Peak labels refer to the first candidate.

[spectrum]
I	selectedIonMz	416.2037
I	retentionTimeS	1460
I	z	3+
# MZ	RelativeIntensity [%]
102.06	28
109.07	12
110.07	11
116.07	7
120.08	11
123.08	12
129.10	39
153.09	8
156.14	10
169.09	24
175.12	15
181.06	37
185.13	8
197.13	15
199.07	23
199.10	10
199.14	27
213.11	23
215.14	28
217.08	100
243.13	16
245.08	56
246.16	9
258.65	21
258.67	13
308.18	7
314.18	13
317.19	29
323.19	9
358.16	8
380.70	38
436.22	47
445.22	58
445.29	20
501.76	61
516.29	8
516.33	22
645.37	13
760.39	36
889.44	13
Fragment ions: 175.12 [y1] | 246.16 [y2] | 317.19 [y3] | 445.29 [y4] | 516.33 [y5] | 258.67 [y5^2] | 645.37 [y6] | 323.19 [y6^2] | 760.39 [y7] | 380.70 [y7^2] | 889.44 [y8] | 445.22 [y8^2] | 501.76 [y9^2] | 245.08 [b2] | 358.16 [b3] | 314.18 [y6-H2O^2] | 436.22 [y8-H2O^2] | 217.08 [a2] | 215.14 [int EL-CO] | 243.13 [int EL] | 102.06 [imm. E]
Peptide call: DELEDEAKAAR (prob. 0.99)
PTMs: none | Chemical formula: C50H83N15O22 | Calculated mass: 1245.5837 Da | Precursor mass error: +4.5 ppm | Explained intensity: 67% | Backbone bonds with an ion: 9 of 10 | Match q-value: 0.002 | Protein: Cytochrome c oxidase assembly factor 3 homolog, mitochondrial (Coa3, Q9D2R6) | Taxon: Mus musculus | Neutral mass: 1245.589 Da | Order not fixed by the main ion series: D1-E2

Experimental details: This sample is of Mus musculus origin. Sample conditions: material: brain; strain: C57BL/KS; genotype: Lepr db/+; health: lean control; time: age 15 weeks. No protease was added before measurement. Tandem mass spectra were obtained by HCD.